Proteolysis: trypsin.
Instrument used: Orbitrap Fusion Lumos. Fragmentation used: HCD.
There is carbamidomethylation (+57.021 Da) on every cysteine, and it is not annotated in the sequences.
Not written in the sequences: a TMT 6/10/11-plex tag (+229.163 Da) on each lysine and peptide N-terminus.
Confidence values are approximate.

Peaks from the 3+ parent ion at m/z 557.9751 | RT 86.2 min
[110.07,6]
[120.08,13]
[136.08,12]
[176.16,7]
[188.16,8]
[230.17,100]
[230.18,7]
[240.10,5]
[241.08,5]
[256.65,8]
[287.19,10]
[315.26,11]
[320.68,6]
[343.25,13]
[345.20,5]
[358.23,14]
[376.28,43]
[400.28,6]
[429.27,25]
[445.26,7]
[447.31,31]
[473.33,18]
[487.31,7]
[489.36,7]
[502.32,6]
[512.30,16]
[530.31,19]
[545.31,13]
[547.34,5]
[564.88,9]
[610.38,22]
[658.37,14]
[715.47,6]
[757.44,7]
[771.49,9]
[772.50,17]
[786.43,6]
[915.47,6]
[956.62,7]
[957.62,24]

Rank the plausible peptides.
GAATQQEFYAK
Chance of being right: 99%

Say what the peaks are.
m/z 376.28: y1
m/z 447.31: y2
m/z 610.38: y3
m/z 757.44: y4
m/z 287.19: b1
m/z 358.23: b2
m/z 429.27: b3
m/z 530.31: b4
m/z 658.37: b5
m/z 786.43: b6
m/z 915.47: b7
m/z 512.30: b4-H2O
m/z 502.32: a4
m/z 120.08: imm F
m/z 136.08: imm Y
m/z 230.17: whole tag

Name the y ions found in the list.
y1, y2, y3 and y4.

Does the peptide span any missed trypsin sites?
None present.

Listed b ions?
b1, b2, b3, b4, b5, b6 and b7.

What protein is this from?
Huntingtin-interacting protein 1-related protein (A0A8D1BWK4), residues 854 to 864; it is shared, with other genes numbering 3.